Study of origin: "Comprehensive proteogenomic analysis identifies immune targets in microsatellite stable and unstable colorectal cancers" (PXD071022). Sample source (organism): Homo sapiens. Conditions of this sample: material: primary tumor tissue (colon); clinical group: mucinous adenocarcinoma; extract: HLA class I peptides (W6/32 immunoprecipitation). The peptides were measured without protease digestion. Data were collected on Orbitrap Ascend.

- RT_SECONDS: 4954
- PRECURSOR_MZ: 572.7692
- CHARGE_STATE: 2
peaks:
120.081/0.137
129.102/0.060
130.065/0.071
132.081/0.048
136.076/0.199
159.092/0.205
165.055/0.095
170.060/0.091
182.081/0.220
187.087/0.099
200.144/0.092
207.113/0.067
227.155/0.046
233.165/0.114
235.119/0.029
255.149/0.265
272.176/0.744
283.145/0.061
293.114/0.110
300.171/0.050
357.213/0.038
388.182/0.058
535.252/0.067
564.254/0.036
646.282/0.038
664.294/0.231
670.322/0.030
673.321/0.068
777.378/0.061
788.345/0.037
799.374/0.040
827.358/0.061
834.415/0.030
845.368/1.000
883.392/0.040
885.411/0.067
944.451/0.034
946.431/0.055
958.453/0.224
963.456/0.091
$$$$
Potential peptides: {"WIGDKSFEY": "very high"}
Mods: none
Elemental formula: C55H73N11O16
Monoisotopic mass: 1143.5237 Da
Precursor error: +0.1 ppm
Intensity explained: 66%
Backbone bonds with an ion: 6 of 8
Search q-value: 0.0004
Protein: Zinc finger protein 121 (ZNF121, P58317)
Location: 82-90
Observed mass: 1143.524 Da
Assignments:
120.081,imm F
136.076,imm Y
159.092,imm W
182.081,y1
272.176,a2
293.114,y2-H2O
300.171,b2
388.182,int. GDKS
564.254,p-NH3++
670.322,b6-NH3
673.321,y5
788.345,y6
827.358,y7-H2O
834.415,b7
845.368,y7
946.431,b8-NH3
958.453,y8
963.456,b8